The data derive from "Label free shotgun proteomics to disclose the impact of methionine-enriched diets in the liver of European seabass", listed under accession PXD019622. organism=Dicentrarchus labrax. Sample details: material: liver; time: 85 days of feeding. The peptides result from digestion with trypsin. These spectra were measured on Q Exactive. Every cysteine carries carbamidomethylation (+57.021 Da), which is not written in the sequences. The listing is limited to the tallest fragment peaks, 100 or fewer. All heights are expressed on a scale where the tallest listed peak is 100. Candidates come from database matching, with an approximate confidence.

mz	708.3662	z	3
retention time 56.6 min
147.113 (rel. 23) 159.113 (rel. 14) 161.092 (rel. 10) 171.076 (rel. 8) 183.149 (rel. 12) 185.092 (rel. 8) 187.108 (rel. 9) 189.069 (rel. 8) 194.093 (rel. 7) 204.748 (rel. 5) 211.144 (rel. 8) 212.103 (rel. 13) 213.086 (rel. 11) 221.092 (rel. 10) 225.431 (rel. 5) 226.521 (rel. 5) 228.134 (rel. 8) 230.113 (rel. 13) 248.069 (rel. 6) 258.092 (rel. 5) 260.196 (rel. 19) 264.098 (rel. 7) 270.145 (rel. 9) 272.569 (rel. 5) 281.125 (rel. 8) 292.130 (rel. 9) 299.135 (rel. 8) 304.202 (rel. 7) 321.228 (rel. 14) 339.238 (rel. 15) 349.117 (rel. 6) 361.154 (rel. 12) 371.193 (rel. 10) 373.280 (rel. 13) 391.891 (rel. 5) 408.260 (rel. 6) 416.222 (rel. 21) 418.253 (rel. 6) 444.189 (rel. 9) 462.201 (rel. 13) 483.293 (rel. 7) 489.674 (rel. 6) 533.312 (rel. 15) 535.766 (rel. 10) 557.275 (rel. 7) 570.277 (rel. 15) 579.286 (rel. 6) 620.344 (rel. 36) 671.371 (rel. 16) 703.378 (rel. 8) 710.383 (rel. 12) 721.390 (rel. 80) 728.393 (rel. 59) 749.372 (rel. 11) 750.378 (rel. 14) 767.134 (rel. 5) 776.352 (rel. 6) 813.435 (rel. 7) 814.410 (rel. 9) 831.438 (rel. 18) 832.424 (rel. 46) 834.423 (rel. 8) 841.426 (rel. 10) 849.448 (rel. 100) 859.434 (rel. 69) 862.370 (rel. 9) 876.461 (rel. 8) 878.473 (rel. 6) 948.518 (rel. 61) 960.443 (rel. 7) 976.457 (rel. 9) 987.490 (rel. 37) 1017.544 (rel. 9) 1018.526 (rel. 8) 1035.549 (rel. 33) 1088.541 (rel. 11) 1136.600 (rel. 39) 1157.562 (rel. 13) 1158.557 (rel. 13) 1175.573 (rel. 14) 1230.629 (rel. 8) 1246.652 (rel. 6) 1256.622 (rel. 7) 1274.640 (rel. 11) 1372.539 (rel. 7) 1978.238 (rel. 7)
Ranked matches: {"KPIGSTSGMQTSVQTSCLLK": "99%"}
Modifications: only the fixed ones
Explained intensity: 76%
Backbone bonds with an ion: 15 of 19
Precursor neutral mass: 2122.077 Da
Matched peaks:
* 147.113 = y1
* 260.196 = y2
* 373.280 = y3
* 533.312 = y4
* 620.344 = y5
* 721.390 = y6
* 849.448 = y7
* 948.518 = y8
* 1035.549 = y9
* 1136.600 = y10
* 339.238 = b3
* 483.293 = b5
* 671.371 = b7
* 728.393 = b8
* 859.434 = b9
* 987.490 = b10
* 1088.541 = b11
* 1175.573 = b12
* 1274.640 = b13
* 703.378 = y6-H2O
* 831.438 = y7-H2O
* 832.424 = y7-NH3
* 416.222 = y7-H2O++
* 1017.544 = y9-H2O
* 1018.526 = y9-NH3
* 1246.652 = y11-H2O
* 321.228 = b3-H2O
* 710.383 = b8-H2O
* 841.426 = b9-H2O
* 535.766 = b11-H2O++
* 1157.562 = b12-H2O
* 579.286 = b12-H2O++
* 1256.622 = b13-H2O
* 159.113 = int SV-CO
* 183.149 = int PI-CO
* 187.108 = int SV
* 189.069 = int GM
* 211.144 = int PI
* 212.103 = int QT-H2O
* 228.134 = int VQ
* 230.113 = int QT
* 248.069 = int SC
* 349.117 = int TSC
* 361.154 = int MQT
* 462.201 = int TSCL
* 1158.557 = b12-H2O isotope